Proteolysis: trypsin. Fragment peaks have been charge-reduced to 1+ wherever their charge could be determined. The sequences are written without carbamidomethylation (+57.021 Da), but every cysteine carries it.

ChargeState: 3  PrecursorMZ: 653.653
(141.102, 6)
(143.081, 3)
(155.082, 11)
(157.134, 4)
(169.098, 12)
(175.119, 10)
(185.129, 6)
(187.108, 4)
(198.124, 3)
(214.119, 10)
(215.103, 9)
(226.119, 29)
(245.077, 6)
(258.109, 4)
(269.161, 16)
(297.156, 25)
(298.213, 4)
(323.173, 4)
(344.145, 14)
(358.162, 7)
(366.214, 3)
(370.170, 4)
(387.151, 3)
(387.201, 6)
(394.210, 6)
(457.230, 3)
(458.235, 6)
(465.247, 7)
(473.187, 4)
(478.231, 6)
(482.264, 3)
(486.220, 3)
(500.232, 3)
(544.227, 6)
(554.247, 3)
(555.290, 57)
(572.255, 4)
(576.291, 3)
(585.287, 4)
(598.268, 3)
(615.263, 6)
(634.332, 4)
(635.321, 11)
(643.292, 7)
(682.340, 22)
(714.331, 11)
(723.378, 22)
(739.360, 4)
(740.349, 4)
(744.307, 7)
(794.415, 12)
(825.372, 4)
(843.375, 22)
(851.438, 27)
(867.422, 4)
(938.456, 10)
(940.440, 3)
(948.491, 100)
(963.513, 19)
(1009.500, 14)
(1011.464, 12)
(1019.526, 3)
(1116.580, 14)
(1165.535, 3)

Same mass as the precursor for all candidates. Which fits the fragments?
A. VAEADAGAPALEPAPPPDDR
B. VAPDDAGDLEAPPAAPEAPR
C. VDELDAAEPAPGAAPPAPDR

C, namely VDELDAAEPAPGAAPPAPDR. Matching b and y ions: 2 for A, 1 for B and 19 for C.

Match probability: 99%
Fragment assignments: 175.119 y(1), 387.201 y(3), 458.235 y(4), 555.290 y(5), 723.378 y(7), 794.415 y(8), 851.438 y(9), 948.491 y(10), 1019.526 y(11), 1116.580 y(12), 215.103 b(2), 344.145 b(3), 457.230 b(4), 572.255 b(5), 643.292 b(6), 714.331 b(7), 843.375 b(8), 1011.464 b(10), 1165.535 b(12), 370.170 y(3)-NH3, 634.332 y(6)-H2O, 635.321 y(6)-NH3, 554.247 b(5)-H2O, 187.108 a(2), 141.102 int(PA-CO), 143.081 int(AA), 155.082 int(PG), 169.098 int(PA), 226.119 int(APG), 245.077 int(DE), 258.109 int(DAA), 297.156 int(APGA), 323.173 int(PAPG), 358.162 int(DEL), 387.151 int(DAAE), 394.210 int(PAPGA), 465.247 int(PAPGAA), 473.187 int(DELD), 478.231 int(PPAPD)